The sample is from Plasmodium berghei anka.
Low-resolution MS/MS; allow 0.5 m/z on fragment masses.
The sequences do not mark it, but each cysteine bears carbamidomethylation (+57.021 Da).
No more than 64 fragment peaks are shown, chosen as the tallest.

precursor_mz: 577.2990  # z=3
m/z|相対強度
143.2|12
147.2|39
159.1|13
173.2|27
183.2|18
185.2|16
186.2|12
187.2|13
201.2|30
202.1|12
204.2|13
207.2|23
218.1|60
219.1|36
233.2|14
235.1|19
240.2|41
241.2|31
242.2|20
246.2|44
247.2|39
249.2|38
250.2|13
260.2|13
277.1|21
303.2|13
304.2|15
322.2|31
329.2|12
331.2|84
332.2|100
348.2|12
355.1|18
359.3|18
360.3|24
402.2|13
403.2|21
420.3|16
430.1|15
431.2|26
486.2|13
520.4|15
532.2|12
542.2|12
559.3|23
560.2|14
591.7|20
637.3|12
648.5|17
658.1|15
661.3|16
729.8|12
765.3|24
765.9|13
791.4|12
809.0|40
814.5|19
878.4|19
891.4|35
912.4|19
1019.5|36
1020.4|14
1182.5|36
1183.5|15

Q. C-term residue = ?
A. That is lysine (K).

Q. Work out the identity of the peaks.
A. 147.2 y1 | 173.2 a2 | 201.2 b2 | 218.1 b4 2+ | 260.2 y2 | 331.2 y5 2+ | 402.2 y3-H2O | 403.2 y3-NH3 | 420.3 b7 2+ or y3 | 591.7 y9 2+ or b10 2+ | 648.5 y10 2+ | 661.3 y5 | 729.8 y11 2+ | 765.3 y12 2+ | 809.0 y13 2+ | 891.4 y7 | 1019.5 y8 | 1020.4 y8 isotope | 1182.5 y9 or b10

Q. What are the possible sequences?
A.
* ISAYLYKDDLQCIK (0.99)

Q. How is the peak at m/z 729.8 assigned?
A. The annotation at m/z 729.8 is y11 2+, which stands for the last 11 residues (YLYKDDLQCIK), charge 2+.

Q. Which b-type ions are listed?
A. b2 and b4.